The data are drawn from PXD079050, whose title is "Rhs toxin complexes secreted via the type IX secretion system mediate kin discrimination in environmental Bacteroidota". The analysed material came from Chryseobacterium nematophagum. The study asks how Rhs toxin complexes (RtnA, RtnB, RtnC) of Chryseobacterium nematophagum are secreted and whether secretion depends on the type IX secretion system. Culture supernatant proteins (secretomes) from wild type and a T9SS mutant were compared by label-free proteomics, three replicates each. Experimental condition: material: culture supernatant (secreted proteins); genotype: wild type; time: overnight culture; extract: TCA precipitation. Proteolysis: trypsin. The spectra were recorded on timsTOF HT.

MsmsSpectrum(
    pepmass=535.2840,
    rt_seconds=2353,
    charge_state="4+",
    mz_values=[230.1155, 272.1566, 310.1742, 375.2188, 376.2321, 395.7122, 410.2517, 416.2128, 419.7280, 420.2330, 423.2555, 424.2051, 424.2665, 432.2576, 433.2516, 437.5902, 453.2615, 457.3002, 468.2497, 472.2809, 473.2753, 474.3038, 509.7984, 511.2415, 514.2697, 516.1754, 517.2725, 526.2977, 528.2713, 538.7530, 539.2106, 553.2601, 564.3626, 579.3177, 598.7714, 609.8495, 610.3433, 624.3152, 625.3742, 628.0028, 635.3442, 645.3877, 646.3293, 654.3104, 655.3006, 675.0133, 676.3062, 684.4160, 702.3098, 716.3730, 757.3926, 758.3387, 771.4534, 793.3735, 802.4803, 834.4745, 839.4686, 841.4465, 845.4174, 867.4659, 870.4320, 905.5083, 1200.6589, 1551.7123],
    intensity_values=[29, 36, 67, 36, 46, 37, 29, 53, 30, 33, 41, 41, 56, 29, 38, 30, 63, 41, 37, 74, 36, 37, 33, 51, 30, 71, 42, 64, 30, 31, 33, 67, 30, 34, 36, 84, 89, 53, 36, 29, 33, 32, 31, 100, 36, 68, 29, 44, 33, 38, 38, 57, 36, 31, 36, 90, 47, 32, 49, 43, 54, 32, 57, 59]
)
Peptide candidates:
  VKENSNFTAELAAKYPDIK (fairly high, 90%)
Molecular formula: C96H152N24O31; Theoretical neutral mass: 2137.1055 Da; Precursor error: +0.6 ppm; Bond coverage: 7 of 18; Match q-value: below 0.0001; Measured neutral mass: 2137.107 Da; Residues the ladder does not order: V1-T8, A9-E10, A13-K14, D17-K19
Fragment annotation:
- y3, 375.2188
- y8^2, 453.2615
- y4, 472.2809
- y9^2, 509.7984
- y11^2, 609.8495
- y5, 635.3442
- b6-18, 654.3104
- b6-17, 655.3006
- y7, 834.4745
- y8, 905.5083
- y11-18, 1200.6589